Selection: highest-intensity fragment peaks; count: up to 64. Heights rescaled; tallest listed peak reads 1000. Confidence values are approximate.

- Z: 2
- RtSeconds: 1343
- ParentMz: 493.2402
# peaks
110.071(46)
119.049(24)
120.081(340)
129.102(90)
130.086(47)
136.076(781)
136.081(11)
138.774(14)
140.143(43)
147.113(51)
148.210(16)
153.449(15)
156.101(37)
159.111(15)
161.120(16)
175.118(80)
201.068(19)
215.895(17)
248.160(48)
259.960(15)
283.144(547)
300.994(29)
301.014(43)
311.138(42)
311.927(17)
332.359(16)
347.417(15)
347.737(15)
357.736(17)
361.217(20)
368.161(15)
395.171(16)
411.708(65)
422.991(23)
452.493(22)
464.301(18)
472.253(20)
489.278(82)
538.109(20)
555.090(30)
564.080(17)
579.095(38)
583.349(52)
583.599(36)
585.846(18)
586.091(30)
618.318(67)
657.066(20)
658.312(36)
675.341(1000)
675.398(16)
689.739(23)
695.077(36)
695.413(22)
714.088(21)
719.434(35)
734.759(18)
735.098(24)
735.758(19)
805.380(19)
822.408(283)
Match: YFGEQK(+58.01)R
Est. probability: 0.75
Ion assignments: 675.341 = y5, 136.076 = imm. Y, 283.144 = a2, 120.081 = imm. F, 822.408 = y6, 489.278 = y3, 175.118 = y1, 618.318 = y4, 411.708 = y6^2, 311.138 = b2, 658.312 = y5-17, 472.253 = y3-17, 361.217 = y2, 805.380 = y6-17, 368.161 = b3

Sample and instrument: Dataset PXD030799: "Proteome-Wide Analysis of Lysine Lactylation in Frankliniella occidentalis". The specimen is from Frankliniella sp. BIOUG14947-G11. Recorded for this sample: material: whole insect; extract: anti-lactyllysine immunoaffinity enrichment. Cleavage enzyme: trypsin. Spectra were acquired by HCD fragmentation; the instrument was Q Exactive HF.